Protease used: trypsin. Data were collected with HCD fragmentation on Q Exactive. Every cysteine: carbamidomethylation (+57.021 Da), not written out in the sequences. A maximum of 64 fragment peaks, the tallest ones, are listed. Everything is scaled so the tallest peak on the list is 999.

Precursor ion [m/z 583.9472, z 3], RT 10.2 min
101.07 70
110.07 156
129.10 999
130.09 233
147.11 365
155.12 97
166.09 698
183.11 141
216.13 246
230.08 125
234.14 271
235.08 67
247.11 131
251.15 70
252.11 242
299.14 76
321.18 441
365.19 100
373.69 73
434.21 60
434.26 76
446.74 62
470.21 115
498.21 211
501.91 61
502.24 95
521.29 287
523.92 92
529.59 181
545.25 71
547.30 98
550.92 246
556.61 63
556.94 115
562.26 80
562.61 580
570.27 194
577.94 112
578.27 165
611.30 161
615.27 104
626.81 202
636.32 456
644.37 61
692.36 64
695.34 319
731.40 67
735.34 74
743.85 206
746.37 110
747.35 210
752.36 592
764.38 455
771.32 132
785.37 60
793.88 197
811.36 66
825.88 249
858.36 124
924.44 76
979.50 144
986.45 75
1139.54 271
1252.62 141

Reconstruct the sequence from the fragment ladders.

Precursor neutral mass is 1748.820 Da (m/z 583.9472, charge state 3+).

y series | from C-terminus | start H2O + H+ (19.018):
y1 147.11: +128.09 = K
y2 234.14: +87.03 = S
y3 321.18: +87.04 = S
y4 434.26: +113.08 = L/I
y5 521.29: +87.03 = S
y6 636.32: +115.03 = D
y7 764.38: +128.06 = Q
y9 979.50: +215.12 = perhaps K + S (order unknown)
y10 1139.54: +160.04 = C(+57.02)
y11 1252.62: +113.08 = L/I
Delta (MH+ - last y): 497.21 = an open gap

b-ion ladder, read starting at the N-terminus, from a single proton (1.007):
b2 247.11: +246.10 = perhaps M(+15.99) + V (order unknown)
b4 498.21: +251.10 = perhaps H + N (order unknown)
b5 611.30: +113.09 = L/I
b6 771.32: +160.02 = C(+57.02)
b7 858.36: +87.04 = S
b8 986.45: +128.09 = K

Reading, N- to C-terminus: {246.10}{251.10}LCSKQDSLSSK (unresolved stretches are given as masses). L stands for leucine or isoleucine, which have the same mass.

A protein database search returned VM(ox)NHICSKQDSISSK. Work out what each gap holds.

246.10 = VM(ox) (calculated 246.104)
251.10 = NH (calculated 251.102)
Calculated mass 1748.819 Da; observed 1748.820 Da.

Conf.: 99%
Annotation: 147.11 y1, 234.14 y2, 321.18 y3, 434.26 y4, 521.29 y5, 636.32 y6, 764.38 y7, 446.74 y8^2, 979.50 y9, 1139.54 y10, 570.27 y10^2, 1252.62 y11, 626.81 y11^2, 695.34 y12^2, 752.36 y13^2, 501.91 y13^3, 825.88 y14^2, 550.92 y14^3, 247.11 b2, 498.21 b4, 611.30 b5, 771.32 b6, 858.36 b7, 986.45 b8, 615.27 b10^2, 129.10 y1-18, 130.09 y1-17, 216.13 y2-18, 746.37 y7-18, 747.35 y7-17, 373.69 y7-18^2, 743.85 y13-17^2, 793.88 y14-64^2, 183.11 b2-64, 434.21 b4-64, 547.30 b5-64, 470.21 a4, 562.61 precursor-64^3, 577.94 precursor-18^3, 578.27 precursor-17^3, 251.15 int. HI, 252.11 int. NH, 365.19 int. NHI, 101.07 immonium Q, 110.07 immonium H, 502.24 y13^3 M+1